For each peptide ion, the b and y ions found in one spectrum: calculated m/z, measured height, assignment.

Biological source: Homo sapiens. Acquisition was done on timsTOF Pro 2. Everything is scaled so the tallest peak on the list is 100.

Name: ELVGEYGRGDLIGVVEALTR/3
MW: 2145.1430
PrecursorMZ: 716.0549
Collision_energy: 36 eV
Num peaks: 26
243.134 48 b2
276.167 49 y2
342.202 10 b3
344.703 41 y6^2
389.251 46 y3
399.224 24 b4
460.288 42 y4
528.266 21 b5
538.754 22 b10^2
589.330 63 y5
688.399 43 y6
728.418 39 y14^2
729.883 25 b14^2
748.351 52 b7
787.467 40 y7
809.949 37 y15^2
844.489 58 y8
874.471 36 y16^2
902.981 100 y17^2
952.515 82 y18^2
957.573 42 y9
1070.657 75 y10
1076.501 23 b10
1189.585 23 b11
1302.669 14 b12
1359.690 9 b13

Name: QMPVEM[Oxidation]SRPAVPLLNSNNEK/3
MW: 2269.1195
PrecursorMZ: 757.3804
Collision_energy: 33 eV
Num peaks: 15
260.106 45 b2
390.198 9 y3
504.241 37 y4
514.772 100 y9^2
591.273 28 y5
621.802 45 b11^2
705.316 8 y6
726.402 7 y13^2
769.918 40 y14^2
818.400 8 y7
931.484 29 y8
997.993 25 b18^2
1006.018 52 y18^2
1028.537 16 y9
1062.514 8 b19^2

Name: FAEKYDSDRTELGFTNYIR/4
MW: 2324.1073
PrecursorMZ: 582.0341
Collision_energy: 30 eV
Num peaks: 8
451.266 100 y3
565.309 52 y4
666.357 74 y5
756.852 20 b13^2
830.386 48 b14^2
870.447 94 y7
925.439 80 y15^2
1342.591 22 b11

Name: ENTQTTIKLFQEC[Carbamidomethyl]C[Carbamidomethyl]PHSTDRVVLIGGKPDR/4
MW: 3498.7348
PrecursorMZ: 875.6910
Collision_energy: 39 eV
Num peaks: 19
345.140 30 b3
387.199 72 y3
428.256 100 y8^2
572.315 36 y5
574.247 13 b5
605.375 55 y11^2
629.337 61 y6
662.888 69 y12^2
675.294 31 b6
742.421 27 y7
756.928 28 y14^2
825.458 52 y15^2
855.505 43 y8
873.984 58 y16^2
877.398 31 b14^2
953.999 55 y17^2
1034.015 36 y18^2
1162.565 12 y20^2
1236.100 54 y21^2

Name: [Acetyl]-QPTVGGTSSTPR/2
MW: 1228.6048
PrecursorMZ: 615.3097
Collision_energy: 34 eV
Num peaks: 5
175.119 34 y1
272.172 100 y2
547.283 28 y5
861.442 23 y9
958.448 70 b10

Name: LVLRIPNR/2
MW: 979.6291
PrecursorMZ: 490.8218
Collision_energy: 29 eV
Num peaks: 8
213.160 25 b2
326.244 27 b3
386.215 35 y3
482.345 100 b4
499.299 90 y4
595.429 9 b5
768.484 19 y6
806.525 38 b7

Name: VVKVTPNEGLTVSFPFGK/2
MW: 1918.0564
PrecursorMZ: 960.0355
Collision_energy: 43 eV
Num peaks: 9
426.307 45 b4
448.255 18 y4
527.355 100 b5
682.356 18 y6
781.424 93 y7
1052.578 38 y10
1237.715 41 b12
1392.716 46 y13
1471.816 18 b14

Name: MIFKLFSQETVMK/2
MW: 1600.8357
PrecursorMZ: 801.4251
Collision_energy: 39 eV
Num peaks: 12
245.132 68 b2
377.222 45 y3
392.200 64 b3
478.269 42 y4
520.295 21 b4
607.312 49 y5
633.379 100 b5
735.371 55 y6
780.448 87 b6
969.471 19 y8
1210.650 25 y10
1357.718 19 y11